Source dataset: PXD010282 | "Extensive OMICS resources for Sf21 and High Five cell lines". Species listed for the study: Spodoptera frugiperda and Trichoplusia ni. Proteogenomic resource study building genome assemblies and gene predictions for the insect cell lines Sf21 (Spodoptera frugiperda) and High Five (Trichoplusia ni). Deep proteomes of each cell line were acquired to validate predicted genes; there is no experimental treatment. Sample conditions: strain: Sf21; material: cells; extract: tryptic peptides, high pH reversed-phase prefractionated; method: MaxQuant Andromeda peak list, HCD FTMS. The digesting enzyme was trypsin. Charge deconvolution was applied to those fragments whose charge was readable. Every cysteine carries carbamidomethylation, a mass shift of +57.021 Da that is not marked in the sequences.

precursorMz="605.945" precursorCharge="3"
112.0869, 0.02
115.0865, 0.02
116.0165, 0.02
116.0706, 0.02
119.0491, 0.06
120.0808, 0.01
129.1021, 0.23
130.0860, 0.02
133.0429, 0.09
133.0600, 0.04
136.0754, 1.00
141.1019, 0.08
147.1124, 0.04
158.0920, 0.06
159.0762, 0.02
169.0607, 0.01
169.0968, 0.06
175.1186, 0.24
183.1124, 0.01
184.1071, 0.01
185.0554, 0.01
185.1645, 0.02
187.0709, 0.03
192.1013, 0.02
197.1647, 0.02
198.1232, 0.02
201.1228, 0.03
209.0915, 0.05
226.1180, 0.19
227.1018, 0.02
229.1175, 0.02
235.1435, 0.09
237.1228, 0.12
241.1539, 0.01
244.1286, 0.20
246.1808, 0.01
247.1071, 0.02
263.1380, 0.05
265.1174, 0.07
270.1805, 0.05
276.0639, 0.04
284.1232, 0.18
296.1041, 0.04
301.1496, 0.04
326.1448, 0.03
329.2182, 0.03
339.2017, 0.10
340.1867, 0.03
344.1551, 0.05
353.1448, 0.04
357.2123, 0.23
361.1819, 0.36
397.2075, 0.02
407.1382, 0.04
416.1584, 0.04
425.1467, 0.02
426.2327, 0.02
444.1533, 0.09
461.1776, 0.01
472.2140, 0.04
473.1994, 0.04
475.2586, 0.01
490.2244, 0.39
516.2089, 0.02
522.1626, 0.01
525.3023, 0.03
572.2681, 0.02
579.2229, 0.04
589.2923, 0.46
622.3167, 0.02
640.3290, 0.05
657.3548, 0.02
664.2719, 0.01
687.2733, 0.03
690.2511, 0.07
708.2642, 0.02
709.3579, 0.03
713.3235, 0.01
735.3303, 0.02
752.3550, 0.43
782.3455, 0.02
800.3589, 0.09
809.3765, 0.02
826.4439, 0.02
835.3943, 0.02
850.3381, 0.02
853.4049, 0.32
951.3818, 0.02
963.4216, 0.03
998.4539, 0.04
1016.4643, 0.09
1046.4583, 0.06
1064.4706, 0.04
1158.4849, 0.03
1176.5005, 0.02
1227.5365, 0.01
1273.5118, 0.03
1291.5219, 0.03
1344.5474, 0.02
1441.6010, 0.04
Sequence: DKIPADCYTYVEGER, very strong
Elemental formula: C78H118N20O28S
Theoretical neutral mass: 1814.8145 Da
Intensity explained: 83%
Backbone bonds with an ion: 11 of 14
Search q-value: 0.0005
Measured neutral mass: 1814.813 Da
Order taken from the database: D1-K2, P4-A5, G13-E14
Peak assignments:
175.1186 y1
361.1819 y3
490.2244 y4
589.2923 y5
752.3550 y6
853.4049 y7
1016.4643 y8
1176.5005 y9
1291.5219 y10
244.1286 b2
357.2123 b3
525.3023 b5
640.3290 b6
800.3589 b7
963.4216 b8
1064.4706 b9
1227.5365 b10
158.0920 y1-17
344.1551 y3-17
472.2140 y4-18
473.1994 y4-17
572.2681 y5-17
735.3303 y6-17
835.3943 y7-18
998.4539 y8-18
1158.4849 y9-18
1273.5118 y10-18
1344.5474 y11-18
1441.6010 y12-18
226.1180 b2-18
227.1018 b2-17
339.2017 b3-18
340.1867 b3-17
622.3167 b6-18
782.3455 b7-18
1046.4583 b9-18
329.2182 a3
141.1019 int PA-28
159.0762 int AD-28
169.0968 int PA
187.0709 int AD
201.1228 int VE-28
229.1175 int VE
235.1435 int YV-28
237.1228 int YT-28
247.1071 int YT-18
263.1380 int YV
265.1174 int YT
276.0639 int DC
284.1232 int PAD
397.2075 int IPAD
407.1382 int CYT-18
425.1467 int CYT
444.1533 int PADC
708.2642 int PADCYT
112.0869 immonium R-17
133.0429 immonium C(cam)
136.0754 immonium Y